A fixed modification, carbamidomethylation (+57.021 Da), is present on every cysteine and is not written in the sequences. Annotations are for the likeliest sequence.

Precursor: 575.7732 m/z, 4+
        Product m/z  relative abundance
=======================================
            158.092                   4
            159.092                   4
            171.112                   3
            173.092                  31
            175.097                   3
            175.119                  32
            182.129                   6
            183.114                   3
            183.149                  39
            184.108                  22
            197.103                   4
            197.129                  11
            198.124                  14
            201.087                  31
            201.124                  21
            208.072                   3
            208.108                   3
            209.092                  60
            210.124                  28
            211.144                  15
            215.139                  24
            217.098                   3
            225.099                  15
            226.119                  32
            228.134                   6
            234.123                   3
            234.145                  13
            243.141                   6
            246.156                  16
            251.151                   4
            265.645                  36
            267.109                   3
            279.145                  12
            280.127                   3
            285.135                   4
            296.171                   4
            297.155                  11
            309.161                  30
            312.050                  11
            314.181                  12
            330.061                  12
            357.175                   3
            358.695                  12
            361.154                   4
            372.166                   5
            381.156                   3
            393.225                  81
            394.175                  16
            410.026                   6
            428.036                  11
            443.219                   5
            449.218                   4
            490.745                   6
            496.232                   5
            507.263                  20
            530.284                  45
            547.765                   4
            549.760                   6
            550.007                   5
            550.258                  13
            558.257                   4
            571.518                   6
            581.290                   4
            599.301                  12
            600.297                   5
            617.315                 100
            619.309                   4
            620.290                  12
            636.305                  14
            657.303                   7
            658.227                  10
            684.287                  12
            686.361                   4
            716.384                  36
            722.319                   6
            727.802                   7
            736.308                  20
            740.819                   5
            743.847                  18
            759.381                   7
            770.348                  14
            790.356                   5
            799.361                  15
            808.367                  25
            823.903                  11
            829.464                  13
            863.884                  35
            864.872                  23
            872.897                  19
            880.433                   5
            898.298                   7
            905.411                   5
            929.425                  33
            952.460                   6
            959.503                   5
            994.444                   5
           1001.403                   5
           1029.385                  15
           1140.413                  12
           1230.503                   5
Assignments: 175.119 (y1 +R), 246.156 (y2 +A), 393.225 (y3 +F), 530.284 (y4 +H), 265.645 (y4^2), 617.315 (y5 +S), 309.161 (y5^2), 716.384 (y6 +V), 358.695 (y6^2), 829.464 (y7 +L), 743.847 (y11^2), 496.232 (y11^3), 808.367 (y12^2 +E), 872.897 (y13^2 +E), 929.425 (y14^2 +L), 314.181 (b3 +NKA), 443.219 (b4 +E), 736.308 (b11^2), 158.092 (y1-NH3), 599.301 (y5-H2O), 799.361 (y12-H2O^2), 863.884 (y13-H2O^2), 226.119 (b2-NH3), 296.171 (b3-H2O), 297.155 (b3-NH3), 727.802 (b11-NH3^2), 571.518 (precursor-NH3^4), 173.092 (int AE-CO), 197.103 (int SH-CO), 201.087 (int AE), 225.099 (int SH), 285.135 (int HF), 372.166 (int SHF), 658.227 (int EEY[Phospho]R)
Rank 1: NKAELEEY[Phospho]REELVSHFAR
Confidence in the match: 99%
Modified residues: phosphorylation on Y8 | Elemental formula: C97H151N28O35P | Precursor error: +0.1 ppm | Intensity explained: 54% | Bond coverage: 12 of 17 | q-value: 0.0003 | Neutral mass: 2299.064 Da | Residues the ladder does not order: N1-A3, Y8-E11

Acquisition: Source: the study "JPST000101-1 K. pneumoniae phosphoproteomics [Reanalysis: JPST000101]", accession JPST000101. The analysed material came from Klebsiella pneumoniae. Experimental condition: extract: phosphopeptide enrichment. Protease: trypsin. What were the spectra measured on? TripleTOF 5600.